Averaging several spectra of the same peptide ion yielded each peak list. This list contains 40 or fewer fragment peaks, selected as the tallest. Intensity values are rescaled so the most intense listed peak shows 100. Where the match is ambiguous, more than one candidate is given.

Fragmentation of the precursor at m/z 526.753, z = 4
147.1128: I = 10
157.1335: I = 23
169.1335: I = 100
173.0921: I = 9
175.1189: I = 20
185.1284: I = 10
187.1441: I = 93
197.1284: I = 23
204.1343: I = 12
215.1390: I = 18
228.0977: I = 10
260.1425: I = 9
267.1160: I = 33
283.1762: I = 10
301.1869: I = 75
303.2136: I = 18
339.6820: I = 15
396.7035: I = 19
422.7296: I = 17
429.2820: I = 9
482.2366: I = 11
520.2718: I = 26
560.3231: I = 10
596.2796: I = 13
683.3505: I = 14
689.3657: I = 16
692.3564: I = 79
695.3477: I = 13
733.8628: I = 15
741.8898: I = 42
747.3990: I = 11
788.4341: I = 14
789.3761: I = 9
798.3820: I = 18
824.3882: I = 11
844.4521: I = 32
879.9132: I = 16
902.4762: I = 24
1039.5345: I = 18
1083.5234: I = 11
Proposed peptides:
1) TLMYEFNHSHPSEVEKR - 99%
Molecular formula: C92H138N26O29S | Explained intensity: 31% | Backbone bonds with an ion: 8 of 16 | Protein match: Galactoside O-acetyltransferase (lacA, P07464) | Location: 31-47 | Protein's organism: Escherichia coli | Residues whose order the peaks leave open: T1-L2, F6-H10, S12-E15
Peak annotations:
y1+ 175.1189
y2+ 303.2136
y6+ 747.3990
y7+ 844.4521
y7++ 422.7296
y12++ 733.8628
y13++ 798.3820
y14++ 879.9132
b2+ 215.1390
y13-H2O++ 789.3761
b2-H2O+ 197.1284
a2+ 187.1441

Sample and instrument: Sample species: Escherichia coli. The method of fragmentation was HCD.